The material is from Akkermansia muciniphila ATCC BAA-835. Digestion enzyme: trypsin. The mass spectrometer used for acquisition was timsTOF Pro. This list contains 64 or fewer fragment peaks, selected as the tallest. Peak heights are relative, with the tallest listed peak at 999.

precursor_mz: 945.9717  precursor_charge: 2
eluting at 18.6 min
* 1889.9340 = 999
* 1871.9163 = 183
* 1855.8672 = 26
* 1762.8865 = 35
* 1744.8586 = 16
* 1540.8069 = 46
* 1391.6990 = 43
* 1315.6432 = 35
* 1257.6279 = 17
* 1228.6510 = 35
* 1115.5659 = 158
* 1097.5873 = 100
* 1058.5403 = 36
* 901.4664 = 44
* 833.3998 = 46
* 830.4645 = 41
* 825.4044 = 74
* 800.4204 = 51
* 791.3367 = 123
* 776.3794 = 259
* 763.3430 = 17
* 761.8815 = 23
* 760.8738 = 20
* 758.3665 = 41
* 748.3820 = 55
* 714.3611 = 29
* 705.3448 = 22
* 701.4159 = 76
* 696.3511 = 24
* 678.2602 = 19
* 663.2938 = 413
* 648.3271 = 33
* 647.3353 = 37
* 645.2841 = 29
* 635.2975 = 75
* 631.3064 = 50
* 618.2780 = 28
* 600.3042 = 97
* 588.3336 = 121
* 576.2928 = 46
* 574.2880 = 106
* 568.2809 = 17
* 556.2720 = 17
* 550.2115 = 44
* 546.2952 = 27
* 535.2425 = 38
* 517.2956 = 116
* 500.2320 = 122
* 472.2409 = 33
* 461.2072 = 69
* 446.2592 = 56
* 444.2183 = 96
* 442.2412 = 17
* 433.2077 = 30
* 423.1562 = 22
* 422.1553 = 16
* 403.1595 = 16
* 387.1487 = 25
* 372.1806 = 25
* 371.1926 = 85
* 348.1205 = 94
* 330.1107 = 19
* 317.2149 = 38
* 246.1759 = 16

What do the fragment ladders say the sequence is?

The precursor at m/z 945.9717 with charge 2+ has a neutral mass of 1889.929 Da.

With water plus a proton (19.018) as the starting point, the y ladder from the C-terminus reads:
y? 317.2149: +298.1971 = an unread stretch
y? 446.2592: +129.0443 = E
y? 517.2956: +71.0364 = A
y? 588.3336: +71.0380 = A
y? 701.4159: +113.0823 = L/I
y? 830.4645: +129.0486 = E
y? 1058.5403: +228.0758 = possibly M + P, or N + N
y? 1115.5659: +57.0256 = G
y? 1228.6510: +113.0851 = L/I
y? 1391.6990: +163.0480 = Y
y? 1762.8865: +371.1875 = an unread stretch
Intact peptide (MH+) less the final y ion: 128.05 = possibly Q, or A + G

b ladder from the N-terminus, baseline proton = 1.007:
b? 371.1926: +370.1853 = an unread stretch
b? 500.2320: +129.0394 = E
b? 663.2938: +163.0618 = Y
b? 776.3794: +113.0856 = L/I
b? 833.3998: +57.0204 = G

The complement of y 1762.8865 lies 242.14 from b 371.1926: possibly E + L/I, or K + N

Reading, N- to C-terminus: [gap 128.05][gap 242.14]EYLG[gap 228.0758]ELAAE[gap 298.1971] (unresolved stretches are given as masses). Read L as L or I.

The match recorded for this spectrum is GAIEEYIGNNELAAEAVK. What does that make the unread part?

GA weighs 128.059, for the gap of 128.05.
IE weighs 242.127, for the gap of 242.14.
NN weighs 228.086, for the gap of 228.0758.
AVK weighs 298.200, for the gap of 298.1971.
Peptide mass: 1889.937 Da (calculated).

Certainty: 0.99
Peak identities:
317.2149 y3
371.1926 b4
422.1553 int(EEY)
446.2592 y4
472.2409 a5
500.2320 b5
517.2956 y5
588.3336 y6
635.2975 a6
645.2841 b6-H2O
663.2938 b6
696.3511 y13 2+
701.4159 y7
748.3820 a7
758.3665 b7-H2O
760.8738 y14 2+
776.3794 b7
825.4044 y15 2+
830.4645 y8
833.3998 b8
1058.5403 y10
1115.5659 y11
1228.6510 y12
1391.6990 y13
1744.8586 b17
1762.8865 y16
Probable second peptide in the scan: MSELIGC[+57.0215]PVTTVGVGPDR, charge 2, m/z 944.47; its peaks: b3 348.1205, y4 444.2183, b4 461.2072, b5 574.2880, y6 600.3042, b6 631.3064, b7 791.3367, y8 800.4204, y9 901.4664, y11 1097.5873, y12 1257.6279, y15 1540.8069